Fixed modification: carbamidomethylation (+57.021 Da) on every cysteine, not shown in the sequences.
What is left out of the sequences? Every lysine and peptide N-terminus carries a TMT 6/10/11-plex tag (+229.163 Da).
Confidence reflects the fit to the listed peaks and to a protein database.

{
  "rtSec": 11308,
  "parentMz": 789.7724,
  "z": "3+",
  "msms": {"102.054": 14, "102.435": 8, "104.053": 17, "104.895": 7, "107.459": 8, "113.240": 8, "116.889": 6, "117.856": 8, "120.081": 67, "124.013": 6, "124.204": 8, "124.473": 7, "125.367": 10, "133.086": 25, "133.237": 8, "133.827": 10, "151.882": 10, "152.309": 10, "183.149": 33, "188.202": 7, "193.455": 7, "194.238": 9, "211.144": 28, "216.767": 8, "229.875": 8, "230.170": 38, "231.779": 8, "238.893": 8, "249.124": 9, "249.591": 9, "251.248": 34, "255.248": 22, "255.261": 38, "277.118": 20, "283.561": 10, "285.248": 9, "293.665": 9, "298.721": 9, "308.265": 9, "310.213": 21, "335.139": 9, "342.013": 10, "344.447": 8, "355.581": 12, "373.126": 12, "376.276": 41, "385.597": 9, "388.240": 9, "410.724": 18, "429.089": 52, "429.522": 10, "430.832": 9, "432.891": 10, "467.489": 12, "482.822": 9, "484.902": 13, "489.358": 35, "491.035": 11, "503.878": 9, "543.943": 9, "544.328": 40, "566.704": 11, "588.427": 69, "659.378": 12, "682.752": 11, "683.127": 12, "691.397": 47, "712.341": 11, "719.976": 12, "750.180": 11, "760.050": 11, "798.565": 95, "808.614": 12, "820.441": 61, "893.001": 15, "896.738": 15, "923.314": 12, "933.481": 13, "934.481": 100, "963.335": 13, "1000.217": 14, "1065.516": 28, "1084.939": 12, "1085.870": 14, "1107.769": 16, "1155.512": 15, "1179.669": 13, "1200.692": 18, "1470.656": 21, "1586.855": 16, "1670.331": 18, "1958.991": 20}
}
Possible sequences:
1. ASVGFENMFEEVPIVIK, 99%
Precursor mass error: -0.3 ppm; Backbone bonds with an ion: 11 of 16; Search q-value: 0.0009; Source protein: Eukaryotic translation initiation factor 3 subunit H (EIF3H, A0A3Q2EHE6); Residues: 180-196; Protein's organism: Cyprinodon variegatus; Stretches of unproven order: A1-S2, V3-G4, F9-E11, P13-I14
Identified fragments: 376.276 [y1], 489.358 [y2], 588.427 [y3], 798.565 [y5], 388.240 [b2], 544.328 [b4], 691.397 [b5], 820.441 [b6], 934.481 [b7], 1065.516 [b8], 1470.656 [b11], 310.213 [internal VPI], 102.054 [imm. E], 104.053 [imm. M], 120.081 [imm. F], 230.170 [cleaved tag]

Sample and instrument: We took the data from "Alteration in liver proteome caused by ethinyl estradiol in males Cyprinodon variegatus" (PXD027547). The sample derives from Cyprinodon variegatus. Liver proteins extracted in urea/thiourea/CHAPS by sonication, acetone precipitated, trypsin digested, TMT10-plex labelled, pooled, high-pH reversed-phase fractionated into 8 fractions; nanoLC (EASY-nLC) ESI-MS/MS on LTQ Orbitrap Elite. Recorded for this sample: run type: fraction series; material: liver; sex: male; TMT mix: 5 ethinyl estradiol 100 ng/L pools and 5 solvent control (DMSO) pools; time: 7 days exposure. Digestion: trypsin. The mass spectrometer used for acquisition was LTQ Orbitrap Elite.